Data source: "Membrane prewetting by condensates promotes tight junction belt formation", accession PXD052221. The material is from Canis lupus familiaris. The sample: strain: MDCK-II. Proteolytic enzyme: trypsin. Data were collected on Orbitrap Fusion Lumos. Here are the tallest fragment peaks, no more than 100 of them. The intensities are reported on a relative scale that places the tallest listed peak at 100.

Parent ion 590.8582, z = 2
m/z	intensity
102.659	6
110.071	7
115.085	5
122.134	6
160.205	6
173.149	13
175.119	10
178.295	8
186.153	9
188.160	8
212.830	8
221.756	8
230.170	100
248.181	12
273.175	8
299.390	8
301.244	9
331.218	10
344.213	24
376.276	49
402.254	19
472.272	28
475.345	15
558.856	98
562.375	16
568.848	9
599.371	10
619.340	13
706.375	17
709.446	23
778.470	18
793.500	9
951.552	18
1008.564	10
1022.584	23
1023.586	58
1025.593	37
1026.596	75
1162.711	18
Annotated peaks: 376.276 y1 +K(tmt), 475.345 y2 +V, 562.375 y3 +S, 709.446 y4 +F, 472.272 b3 +(tmt)-QGG, 619.340 b4 +F, 706.375 b5 +S, 230.170 tag ion
Assignment: (tmt)-QGGFSVK(tmt) 0.95
Modifications: a TMT 6/10/11-plex tag on the N-terminus and a TMT 6/10/11-plex tag on K7; Molecular formula: C48[13C]8H91N11[15N]2O14; Matched intensity: 32%; Bond coverage: 4 of 6; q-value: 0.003